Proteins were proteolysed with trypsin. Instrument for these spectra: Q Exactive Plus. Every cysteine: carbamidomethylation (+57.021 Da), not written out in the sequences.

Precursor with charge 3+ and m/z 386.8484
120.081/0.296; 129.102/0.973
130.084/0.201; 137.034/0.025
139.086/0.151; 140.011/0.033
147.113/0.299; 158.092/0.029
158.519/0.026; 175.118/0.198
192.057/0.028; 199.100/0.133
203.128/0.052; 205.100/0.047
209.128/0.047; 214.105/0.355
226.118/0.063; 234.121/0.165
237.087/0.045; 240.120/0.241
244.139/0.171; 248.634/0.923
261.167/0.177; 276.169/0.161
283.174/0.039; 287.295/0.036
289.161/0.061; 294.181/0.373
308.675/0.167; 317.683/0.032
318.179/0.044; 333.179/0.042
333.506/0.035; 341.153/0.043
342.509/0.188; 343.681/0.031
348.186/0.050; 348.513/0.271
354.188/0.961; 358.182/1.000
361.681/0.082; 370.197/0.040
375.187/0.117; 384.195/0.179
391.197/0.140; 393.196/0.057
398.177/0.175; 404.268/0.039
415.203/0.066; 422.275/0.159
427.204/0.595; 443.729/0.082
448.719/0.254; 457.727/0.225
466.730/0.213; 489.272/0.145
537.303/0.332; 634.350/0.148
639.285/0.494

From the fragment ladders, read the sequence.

The 3+ precursor ion, m/z 386.8484, has neutral mass 1157.523 Da.

Stepping through the y ions from the C-terminus, beginning from water plus a proton (19.018):
y1 147.113: +128.095 = K
y2 294.181: +147.068 = F
y3 422.275: +128.094 = K
y4 537.303: +115.028 = D
y5 634.350: +97.047 = P
The last y ion falls 524.18 short of MH+, which corresponds to a gap that this step does not resolve

b series from the N-terminal end, starting value H+ (1.007):
b2 244.139: +243.132 = a gap consistent with D + K, or R + S
b3 358.182: +114.043 = N

Across the two ladders, b 358.182 to the complement of y 634.350: 167.01 = S(+79.97)

Result: <gap 243.132>NS[Phospho]PDKFK, incomplete where a mass is shown.

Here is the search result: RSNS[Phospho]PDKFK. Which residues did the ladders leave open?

The gap of 243.132 is RS, calculated 243.133.
Peptide mass: 1157.523 Da (calculated).

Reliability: 0.99
Identified fragments: {"imm. F": 120.08, "y1-H2O": 129.10, "y1-NH3": 130.08, "y1": 147.11, "y3-NH3++": 203.13, "b4-H3PO4++": 214.11, "b2": 244.14, "y2-H2O": 276.17, "y2": 294.18, "y5-H2O++": 308.68, "y5++": 317.68, "b3-NH3": 341.15, "precursor-H3PO4+++": 354.19, "b3": 358.18, "b7-H3PO4++": 384.20, "DKF internal": 391.20, "y3-H2O": 404.27, "y3": 422.28, "b4-H3PO4": 427.20, "b8-H3PO4++": 457.73, "y4": 537.30, "y5": 634.35, "b6-H3PO4": 639.29}